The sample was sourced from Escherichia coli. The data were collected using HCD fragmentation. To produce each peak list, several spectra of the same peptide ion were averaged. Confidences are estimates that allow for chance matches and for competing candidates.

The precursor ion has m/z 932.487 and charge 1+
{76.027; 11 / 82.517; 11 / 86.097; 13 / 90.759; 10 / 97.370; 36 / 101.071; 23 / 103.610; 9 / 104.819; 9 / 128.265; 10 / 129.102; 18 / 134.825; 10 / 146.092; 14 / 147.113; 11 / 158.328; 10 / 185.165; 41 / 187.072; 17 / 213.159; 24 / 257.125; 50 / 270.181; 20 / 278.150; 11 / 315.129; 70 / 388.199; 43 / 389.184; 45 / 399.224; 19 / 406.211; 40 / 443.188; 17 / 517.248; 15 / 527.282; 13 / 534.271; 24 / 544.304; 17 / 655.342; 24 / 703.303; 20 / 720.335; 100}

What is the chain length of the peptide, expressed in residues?
8 residues long.

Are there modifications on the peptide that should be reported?
Negative.

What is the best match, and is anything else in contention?
VIGEQQMK
P(correct): 0.99

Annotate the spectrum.
720.335  y6
315.129  int GEQ
257.125  int QQ
388.199  y3-18
185.165  a2
406.211  y3
213.159  b2
655.342  b6
534.271  y4
101.071  immonium Q
703.303  y6-17
270.181  b3
399.224  b4
129.102  y1-18
187.072  int GE
443.188  int GEQQ
517.248  y4-17
86.097  immonium L/I
527.282  b5
147.113  y1
278.150  y2

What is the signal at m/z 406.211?
For m/z 406.211, the assignment is y3: the last 3 residues (QMK), charge 1+.

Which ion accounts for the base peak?
Ion: y6. m/z: 720.335. Corresponds to the last 6 residues (GEQQMK), charge 1+.

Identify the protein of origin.
Cytosol aminopeptidase (pepA, P68767), residues 222 to 229.